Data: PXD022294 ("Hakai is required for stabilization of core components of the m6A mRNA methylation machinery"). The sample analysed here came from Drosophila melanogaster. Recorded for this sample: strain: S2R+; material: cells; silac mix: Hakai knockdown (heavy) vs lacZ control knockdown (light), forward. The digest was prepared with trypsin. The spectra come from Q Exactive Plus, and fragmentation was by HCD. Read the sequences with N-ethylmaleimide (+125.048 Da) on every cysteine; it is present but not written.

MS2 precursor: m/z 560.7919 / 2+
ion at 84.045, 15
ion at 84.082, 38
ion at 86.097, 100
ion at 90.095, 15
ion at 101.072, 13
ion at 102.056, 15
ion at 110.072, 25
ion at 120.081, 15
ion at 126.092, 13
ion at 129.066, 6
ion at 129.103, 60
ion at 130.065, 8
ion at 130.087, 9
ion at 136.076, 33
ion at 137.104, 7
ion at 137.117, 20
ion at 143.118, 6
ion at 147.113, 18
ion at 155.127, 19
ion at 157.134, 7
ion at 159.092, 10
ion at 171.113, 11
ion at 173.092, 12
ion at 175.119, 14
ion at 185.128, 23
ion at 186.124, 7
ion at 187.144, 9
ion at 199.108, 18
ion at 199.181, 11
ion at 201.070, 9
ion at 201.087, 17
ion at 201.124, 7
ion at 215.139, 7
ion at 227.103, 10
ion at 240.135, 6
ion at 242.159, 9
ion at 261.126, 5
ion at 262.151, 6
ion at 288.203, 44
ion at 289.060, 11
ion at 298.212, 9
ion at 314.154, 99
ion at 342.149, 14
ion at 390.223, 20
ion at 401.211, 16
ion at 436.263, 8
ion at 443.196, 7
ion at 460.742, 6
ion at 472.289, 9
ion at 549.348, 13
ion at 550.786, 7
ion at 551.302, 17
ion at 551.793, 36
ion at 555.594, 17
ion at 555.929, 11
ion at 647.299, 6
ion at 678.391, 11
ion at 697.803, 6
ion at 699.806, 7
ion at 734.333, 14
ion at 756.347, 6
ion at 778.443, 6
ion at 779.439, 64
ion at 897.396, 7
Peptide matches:
1. CITELK(+8.01)DR(+10.01) [0.98]
PTMs: a heavy SILAC label on K6 and a heavy SILAC label on R8; Elemental formula: C34[13C]12H79N7[15N]6O16S; Intensity explained: 39%; Neutral mass: 1119.569 Da; Stretches of unproven order: C1-I2, K6-D7
Ion assignments: 84.045 immonium E-H2O; 86.097 immonium L/I; 102.056 immonium E; 185.128 y1+; 201.070 a1+; 314.154 a2+; 342.149 b2+; 390.223 y6++; 436.263 y3+; 443.196 b3+; 549.348 y4+; 551.793 p-H2O++; 678.391 y5+; 779.439 y6+